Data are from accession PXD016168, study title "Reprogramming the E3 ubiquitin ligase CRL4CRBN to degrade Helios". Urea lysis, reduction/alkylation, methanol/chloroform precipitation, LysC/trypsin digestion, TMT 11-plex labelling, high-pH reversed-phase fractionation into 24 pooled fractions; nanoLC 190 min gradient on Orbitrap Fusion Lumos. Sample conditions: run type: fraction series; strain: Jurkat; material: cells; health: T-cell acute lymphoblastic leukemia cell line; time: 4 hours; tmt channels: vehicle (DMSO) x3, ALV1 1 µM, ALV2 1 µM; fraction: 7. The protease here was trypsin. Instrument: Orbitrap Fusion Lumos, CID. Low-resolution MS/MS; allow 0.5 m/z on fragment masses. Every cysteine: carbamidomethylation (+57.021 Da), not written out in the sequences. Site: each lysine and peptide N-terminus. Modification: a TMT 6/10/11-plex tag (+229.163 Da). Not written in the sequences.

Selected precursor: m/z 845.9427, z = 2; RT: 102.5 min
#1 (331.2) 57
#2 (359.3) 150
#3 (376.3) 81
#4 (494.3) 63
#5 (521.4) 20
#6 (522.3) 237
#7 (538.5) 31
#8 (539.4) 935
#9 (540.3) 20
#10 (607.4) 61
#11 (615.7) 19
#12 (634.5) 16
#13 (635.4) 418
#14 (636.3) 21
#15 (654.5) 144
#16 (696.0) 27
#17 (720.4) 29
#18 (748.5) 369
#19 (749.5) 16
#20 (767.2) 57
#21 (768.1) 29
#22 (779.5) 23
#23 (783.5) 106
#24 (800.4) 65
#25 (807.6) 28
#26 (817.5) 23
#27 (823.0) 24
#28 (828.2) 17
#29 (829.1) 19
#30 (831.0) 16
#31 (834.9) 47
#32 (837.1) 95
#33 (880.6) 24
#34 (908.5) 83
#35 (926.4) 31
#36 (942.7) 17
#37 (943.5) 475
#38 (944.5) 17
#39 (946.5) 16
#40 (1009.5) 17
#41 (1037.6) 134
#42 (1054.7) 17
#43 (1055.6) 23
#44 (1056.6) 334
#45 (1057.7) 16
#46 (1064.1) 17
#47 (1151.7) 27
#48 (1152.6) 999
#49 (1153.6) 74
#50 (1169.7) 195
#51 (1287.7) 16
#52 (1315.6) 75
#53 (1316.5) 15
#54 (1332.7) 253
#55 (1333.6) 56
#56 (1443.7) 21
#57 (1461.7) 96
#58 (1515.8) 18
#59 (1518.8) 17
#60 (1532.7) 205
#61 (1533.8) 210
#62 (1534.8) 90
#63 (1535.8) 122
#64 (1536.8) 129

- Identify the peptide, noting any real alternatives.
  EYLICEDYK
Reliability: 99%
Also possible: none close

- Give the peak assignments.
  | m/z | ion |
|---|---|
| 331.2 | a1 |
| 359.3 | b1 |
| 376.3 | y1 |
| 494.3 | a2 |
| 521.4 | y2-H2O |
| 522.3 | b2 |
| 539.4 | y2 |
| 540.3 | y2 isotope |
| 607.4 | a3 |
| 635.4 | b3 |
| 654.5 | y3 |
| 720.4 | a4 |
| 748.5 | b4 |
| 749.5 | b4 isotope |
| 783.5 | y4 |
| 837.1 | p-H2O^2 |
| 880.6 | a5 |
| 908.5 | b5 |
| 926.4 | y5-NH3 |
| 943.5 | y5 |
| 944.5 | y5 isotope |
| 1037.6 | b6 |
| 1056.6 | y6 |
| 1057.7 | y6 isotope |
| 1151.7 | y7-H2O |
| 1152.6 | b7 |
| 1153.6 | b7 isotope |
| 1169.7 | y7 |
| 1315.6 | b8 |
| 1316.5 | b8 isotope |
| 1332.7 | y8 |
| 1333.6 | y8 isotope |

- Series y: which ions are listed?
  y1, y2, y3, y4, y5, y6, y7 and y8.

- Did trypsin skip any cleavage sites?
  None were missed.